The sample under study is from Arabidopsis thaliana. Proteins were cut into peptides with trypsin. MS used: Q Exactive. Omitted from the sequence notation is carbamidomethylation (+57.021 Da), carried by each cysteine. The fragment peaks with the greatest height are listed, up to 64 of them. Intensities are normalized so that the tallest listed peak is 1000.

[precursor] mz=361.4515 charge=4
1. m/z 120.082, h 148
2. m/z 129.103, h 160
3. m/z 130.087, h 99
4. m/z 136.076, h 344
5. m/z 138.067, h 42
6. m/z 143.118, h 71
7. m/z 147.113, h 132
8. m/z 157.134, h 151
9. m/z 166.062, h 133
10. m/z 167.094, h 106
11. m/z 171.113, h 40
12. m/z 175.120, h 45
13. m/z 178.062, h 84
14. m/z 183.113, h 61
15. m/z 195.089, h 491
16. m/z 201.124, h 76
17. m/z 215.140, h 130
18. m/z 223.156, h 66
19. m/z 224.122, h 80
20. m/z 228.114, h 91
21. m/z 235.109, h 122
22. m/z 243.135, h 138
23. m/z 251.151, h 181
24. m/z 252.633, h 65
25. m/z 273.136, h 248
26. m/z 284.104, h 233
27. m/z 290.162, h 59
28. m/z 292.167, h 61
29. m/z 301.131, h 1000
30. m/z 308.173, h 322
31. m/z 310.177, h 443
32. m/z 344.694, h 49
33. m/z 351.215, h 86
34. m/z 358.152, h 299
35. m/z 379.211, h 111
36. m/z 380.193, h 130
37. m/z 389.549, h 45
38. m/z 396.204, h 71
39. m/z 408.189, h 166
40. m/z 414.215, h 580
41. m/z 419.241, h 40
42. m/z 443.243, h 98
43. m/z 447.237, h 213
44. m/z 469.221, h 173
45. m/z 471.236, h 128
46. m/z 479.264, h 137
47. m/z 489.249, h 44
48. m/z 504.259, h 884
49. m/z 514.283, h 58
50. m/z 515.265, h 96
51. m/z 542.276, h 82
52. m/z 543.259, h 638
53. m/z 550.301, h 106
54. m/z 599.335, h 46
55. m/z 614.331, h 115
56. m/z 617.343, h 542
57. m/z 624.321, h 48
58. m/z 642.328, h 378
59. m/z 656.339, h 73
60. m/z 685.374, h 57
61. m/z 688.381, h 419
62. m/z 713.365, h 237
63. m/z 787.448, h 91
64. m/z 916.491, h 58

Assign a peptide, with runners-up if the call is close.
- LYHLEVALGHYK (confident)

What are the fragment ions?
504.26 y4
543.26 YHLE internal
414.22 b3
617.34 y5
310.18 y2
688.38 y6
136.08 immonium Y
308.17 LGH internal
358.15 GHY internal
447.24 y3
129.10 y1-H2O
479.26 HLEV internal
147.11 y1
380.19 HLE internal
471.24 LGHY internal
379.21 ALGH internal
130.09 y1-NH3
787.45 y7
224.12 y3++
656.34 b5
396.20 b3-H2O
252.63 y4++
292.17 y2-H2O
916.49 y8
344.69 y6++
389.55 y10+++

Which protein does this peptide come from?
Glutathione S-transferase DHAR2 (DHAR2, Q9FRL8), residues 158 to 169; number of other genes with the same peptide: 1.

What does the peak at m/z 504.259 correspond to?
The peak at m/z 504.259 is the ion y4, which here means the last 4 residues (GHYK), charge 1+.

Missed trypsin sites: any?
No missed sites.